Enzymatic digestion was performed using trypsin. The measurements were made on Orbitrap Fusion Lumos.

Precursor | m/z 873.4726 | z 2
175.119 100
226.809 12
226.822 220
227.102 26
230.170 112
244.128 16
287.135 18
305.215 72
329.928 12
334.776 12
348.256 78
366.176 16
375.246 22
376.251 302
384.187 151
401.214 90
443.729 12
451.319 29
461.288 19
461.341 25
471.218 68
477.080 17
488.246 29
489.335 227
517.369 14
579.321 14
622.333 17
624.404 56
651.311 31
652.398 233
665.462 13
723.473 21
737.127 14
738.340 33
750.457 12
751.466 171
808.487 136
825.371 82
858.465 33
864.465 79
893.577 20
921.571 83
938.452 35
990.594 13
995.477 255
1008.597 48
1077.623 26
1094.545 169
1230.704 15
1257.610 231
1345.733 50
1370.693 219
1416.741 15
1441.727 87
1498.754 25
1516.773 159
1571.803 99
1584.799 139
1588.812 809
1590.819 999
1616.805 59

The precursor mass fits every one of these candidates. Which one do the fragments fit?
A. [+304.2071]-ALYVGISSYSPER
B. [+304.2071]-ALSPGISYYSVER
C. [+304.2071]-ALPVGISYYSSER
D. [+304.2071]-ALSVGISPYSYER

The answer is A.

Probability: 0.99
Fragment assignments: 175.119 -> y1, 227.102 -> internal PE, 287.135 -> y2-NH3, 305.215 -> whole tag, 348.256 -> a1, 376.251 -> b1, 384.187 -> y3-NH3, 401.214 -> y3, 461.341 -> a2, 471.218 -> y4-NH3, 488.246 -> y4, 489.335 -> b2, 624.404 -> a3, 651.311 -> y5, 652.398 -> b3, 723.473 -> a4, 738.340 -> y6, 751.466 -> b4, 808.487 -> b5, 825.371 -> y7, 864.465 -> prec-H2O²⁺, 893.577 -> a6, 921.571 -> b6, 938.452 -> y8, 990.594 -> b7-H2O, 995.477 -> y9, 1008.597 -> b7, 1077.623 -> b8-H2O, 1094.545 -> y10, 1257.610 -> y11, 1345.733 -> b10, 1370.693 -> y12